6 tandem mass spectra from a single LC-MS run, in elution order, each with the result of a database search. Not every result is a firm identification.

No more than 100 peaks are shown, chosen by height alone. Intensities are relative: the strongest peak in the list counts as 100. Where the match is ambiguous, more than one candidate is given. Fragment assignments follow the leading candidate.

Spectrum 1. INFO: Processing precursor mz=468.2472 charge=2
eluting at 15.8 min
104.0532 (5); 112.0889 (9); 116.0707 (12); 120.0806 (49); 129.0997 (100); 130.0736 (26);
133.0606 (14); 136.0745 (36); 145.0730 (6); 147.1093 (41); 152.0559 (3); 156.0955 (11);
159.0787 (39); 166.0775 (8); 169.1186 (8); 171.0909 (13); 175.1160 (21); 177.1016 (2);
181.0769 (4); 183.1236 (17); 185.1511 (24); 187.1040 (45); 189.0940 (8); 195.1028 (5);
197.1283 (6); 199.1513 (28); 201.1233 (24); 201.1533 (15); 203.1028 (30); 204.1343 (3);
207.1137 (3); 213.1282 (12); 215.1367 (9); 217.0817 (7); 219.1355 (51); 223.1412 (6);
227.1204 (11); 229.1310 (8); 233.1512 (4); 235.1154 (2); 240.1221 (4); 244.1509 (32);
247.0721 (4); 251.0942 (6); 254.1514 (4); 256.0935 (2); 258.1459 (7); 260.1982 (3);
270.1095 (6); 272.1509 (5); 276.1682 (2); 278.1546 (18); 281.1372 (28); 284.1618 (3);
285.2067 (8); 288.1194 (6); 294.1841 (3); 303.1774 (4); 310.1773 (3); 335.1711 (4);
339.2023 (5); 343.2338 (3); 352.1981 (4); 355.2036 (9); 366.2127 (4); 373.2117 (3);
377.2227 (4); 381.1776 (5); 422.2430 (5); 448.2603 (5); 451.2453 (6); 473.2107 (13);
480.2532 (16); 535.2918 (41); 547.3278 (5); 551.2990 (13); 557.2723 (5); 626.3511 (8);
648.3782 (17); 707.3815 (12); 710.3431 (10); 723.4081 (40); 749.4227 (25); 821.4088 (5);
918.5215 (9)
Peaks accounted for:
278.1546 y2
377.2227 y3
448.2603 y4
535.2918 y5
648.3782 y6
749.4227 y7
288.1194 b3
366.2127 y7-H2O 2+
270.1095 b3-H2O
159.0787 a2
104.0532 immonium M
Suggested sequence: GETLSAVMK
Posterior probability: 90%
Close rivals: n/a
Share of listed intensity explained: 15%

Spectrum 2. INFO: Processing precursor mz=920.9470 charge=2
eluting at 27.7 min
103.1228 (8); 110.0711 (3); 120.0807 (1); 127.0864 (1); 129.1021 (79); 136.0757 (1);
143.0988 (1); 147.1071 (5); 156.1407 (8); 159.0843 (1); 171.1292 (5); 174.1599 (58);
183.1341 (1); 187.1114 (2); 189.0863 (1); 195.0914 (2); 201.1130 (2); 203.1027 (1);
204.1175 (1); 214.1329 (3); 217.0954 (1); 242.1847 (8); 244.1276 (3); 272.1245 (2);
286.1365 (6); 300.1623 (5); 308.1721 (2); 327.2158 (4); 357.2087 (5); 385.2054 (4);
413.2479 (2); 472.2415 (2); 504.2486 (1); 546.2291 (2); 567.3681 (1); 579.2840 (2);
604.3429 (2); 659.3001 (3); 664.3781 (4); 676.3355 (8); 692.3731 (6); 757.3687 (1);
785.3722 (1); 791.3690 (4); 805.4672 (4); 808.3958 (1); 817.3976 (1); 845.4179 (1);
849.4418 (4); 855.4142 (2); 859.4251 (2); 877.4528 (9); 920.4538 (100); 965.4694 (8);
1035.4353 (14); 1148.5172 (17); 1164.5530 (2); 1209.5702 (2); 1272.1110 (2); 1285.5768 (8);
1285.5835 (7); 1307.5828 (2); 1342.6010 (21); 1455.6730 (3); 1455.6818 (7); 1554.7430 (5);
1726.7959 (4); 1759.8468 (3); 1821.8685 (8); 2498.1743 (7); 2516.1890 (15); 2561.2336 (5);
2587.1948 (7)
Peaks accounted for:
504.2486 y6
676.3355 y8
791.3690 y9
1035.4353 y11
1148.5172 y12
1285.5768 y13
1342.6010 y14
1455.6818 y15
1554.7430 y16
1726.7959 y18
286.1365 b3
385.2054 b4
692.3731 b7
805.4672 b8
1164.5530 b11
659.3001 y8-NH3
664.3781 a7
244.1276 internal TAA
272.1245 internal GDV
308.1721 internal LGH
110.0711 immonium H
Suggested sequence: IGDVLGHLDEDTAASGGGR selected as M+1
Posterior probability: 99%
Close rivals: n/a
Share of listed intensity explained: 24%

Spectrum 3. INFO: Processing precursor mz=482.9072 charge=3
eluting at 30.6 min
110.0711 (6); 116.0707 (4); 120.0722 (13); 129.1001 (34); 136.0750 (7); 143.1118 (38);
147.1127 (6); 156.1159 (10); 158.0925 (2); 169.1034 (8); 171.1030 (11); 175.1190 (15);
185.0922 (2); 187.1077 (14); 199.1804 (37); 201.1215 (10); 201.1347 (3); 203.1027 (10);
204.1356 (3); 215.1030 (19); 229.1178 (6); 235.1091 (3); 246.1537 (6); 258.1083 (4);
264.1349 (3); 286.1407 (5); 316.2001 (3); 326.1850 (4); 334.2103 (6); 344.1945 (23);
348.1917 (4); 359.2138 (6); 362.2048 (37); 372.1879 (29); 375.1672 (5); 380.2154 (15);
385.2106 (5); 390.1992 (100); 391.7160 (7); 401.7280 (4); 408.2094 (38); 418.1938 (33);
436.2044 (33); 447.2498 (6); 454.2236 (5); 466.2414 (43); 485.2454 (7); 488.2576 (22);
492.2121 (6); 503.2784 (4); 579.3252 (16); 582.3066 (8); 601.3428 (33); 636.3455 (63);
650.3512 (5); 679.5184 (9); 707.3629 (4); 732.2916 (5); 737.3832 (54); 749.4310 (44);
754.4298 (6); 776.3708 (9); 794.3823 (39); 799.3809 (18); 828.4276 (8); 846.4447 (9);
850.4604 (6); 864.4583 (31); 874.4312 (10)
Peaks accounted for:
175.1190 y1
246.1537 y2
488.2576 y4
601.3428 y5
229.1178 b2
732.2916 b6
158.0925 y1-NH3
201.1215 a2
Suggested sequence: VEEMNEIINQAR selected as M+1
Posterior probability: 75%
Close rivals: n/a

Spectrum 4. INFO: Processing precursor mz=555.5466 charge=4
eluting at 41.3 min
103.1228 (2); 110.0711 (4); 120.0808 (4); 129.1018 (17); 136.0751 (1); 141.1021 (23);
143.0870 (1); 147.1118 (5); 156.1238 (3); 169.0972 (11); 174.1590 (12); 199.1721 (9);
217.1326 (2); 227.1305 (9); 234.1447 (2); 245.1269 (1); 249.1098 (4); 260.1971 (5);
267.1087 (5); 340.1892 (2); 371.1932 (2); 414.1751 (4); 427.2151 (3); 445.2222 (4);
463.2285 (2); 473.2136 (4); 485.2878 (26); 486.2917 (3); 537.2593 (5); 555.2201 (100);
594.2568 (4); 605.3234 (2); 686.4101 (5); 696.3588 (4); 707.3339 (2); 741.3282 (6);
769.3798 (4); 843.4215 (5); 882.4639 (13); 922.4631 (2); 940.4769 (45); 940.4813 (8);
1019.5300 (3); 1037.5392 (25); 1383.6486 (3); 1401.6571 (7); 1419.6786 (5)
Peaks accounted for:
147.1118 y1
260.1971 y2
686.4101 y6
267.1087 b2
414.1751 b3
741.3282 b6
1419.6786 b13
129.1018 y1-H2O
1401.6571 b13-H2O
110.0711 immonium H
120.0808 immonium F
Suggested sequence: EHFVNNVVAHASNISIPEIK selected as M+1
Posterior probability: 90%
Close rivals: n/a
Share of listed intensity explained: 16%

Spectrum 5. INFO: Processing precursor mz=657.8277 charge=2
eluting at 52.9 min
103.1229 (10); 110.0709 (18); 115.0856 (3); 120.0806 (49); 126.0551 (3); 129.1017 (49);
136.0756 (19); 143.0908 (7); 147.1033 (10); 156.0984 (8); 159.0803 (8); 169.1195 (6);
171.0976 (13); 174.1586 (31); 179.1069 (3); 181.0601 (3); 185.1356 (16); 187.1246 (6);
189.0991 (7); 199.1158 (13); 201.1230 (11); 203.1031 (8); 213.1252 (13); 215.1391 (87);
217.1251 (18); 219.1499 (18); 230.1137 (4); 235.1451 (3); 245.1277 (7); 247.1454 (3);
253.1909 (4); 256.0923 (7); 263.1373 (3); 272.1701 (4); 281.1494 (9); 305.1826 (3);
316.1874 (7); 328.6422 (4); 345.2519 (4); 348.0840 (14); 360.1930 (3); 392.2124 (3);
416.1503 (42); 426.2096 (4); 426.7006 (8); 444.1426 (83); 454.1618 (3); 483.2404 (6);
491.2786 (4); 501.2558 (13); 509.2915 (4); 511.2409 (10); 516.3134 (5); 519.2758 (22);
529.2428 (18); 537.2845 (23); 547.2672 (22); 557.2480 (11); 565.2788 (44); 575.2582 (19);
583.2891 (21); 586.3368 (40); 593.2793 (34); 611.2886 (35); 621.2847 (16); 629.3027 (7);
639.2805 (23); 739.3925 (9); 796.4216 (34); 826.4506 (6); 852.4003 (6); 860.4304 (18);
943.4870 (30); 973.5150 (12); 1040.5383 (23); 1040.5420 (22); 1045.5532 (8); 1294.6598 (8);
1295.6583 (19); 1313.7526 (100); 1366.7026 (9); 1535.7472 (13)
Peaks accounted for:
305.1826 y3
392.2124 y4
739.3925 y7
796.4216 y8
943.4870 y9
1040.5420 y10
129.1017 y1-H2O
201.1230 y2-NH3
256.0923 b3-H2O
120.0806 immonium F
Suggested sequence: ASDPFGSLFSSAK selected as M+1
Posterior probability: 85%
Close rivals: n/a
Share of listed intensity explained: 16%

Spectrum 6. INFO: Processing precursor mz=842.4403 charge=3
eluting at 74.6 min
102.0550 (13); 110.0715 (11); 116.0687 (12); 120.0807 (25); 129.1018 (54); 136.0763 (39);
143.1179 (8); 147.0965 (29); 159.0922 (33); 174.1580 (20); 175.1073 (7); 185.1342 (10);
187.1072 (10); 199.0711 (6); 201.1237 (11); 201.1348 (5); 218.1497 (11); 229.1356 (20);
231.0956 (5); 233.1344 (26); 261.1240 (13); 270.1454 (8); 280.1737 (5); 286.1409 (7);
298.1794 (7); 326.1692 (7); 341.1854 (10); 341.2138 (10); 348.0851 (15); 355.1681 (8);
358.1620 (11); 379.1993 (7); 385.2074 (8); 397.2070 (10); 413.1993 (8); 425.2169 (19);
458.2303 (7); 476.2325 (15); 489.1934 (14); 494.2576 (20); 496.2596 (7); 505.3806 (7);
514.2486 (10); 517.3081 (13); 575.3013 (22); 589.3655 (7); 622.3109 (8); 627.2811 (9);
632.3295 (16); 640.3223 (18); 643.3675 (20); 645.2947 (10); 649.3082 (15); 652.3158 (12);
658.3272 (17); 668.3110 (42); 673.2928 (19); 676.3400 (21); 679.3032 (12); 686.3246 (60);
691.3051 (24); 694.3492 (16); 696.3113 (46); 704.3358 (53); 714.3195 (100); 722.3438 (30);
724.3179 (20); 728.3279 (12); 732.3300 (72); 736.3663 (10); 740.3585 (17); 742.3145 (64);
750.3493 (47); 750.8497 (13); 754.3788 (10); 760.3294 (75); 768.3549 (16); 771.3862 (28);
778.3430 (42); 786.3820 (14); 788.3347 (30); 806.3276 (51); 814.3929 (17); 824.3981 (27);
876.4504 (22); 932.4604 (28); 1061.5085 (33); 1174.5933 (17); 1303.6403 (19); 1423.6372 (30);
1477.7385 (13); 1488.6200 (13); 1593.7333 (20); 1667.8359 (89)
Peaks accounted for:
218.1497 y2
476.2325 y4
575.3013 y5
932.4604 y8
1061.5085 y9
1174.5933 y10
1303.6403 y11
652.3158 y11 2+
1667.8359 y15
129.1018 y1-H2O
201.1237 y2-NH3
458.2303 y4-H2O
876.4504 y16-NH3 2+
143.1179 a2
102.0550 immonium E
Suggested sequence: LGIDVSVATPPGIELEDEIVEEAK selected as M+2
Posterior probability: 90%
Close rivals: n/a
Share of listed intensity explained: 18%

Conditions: The protease here was trypsin.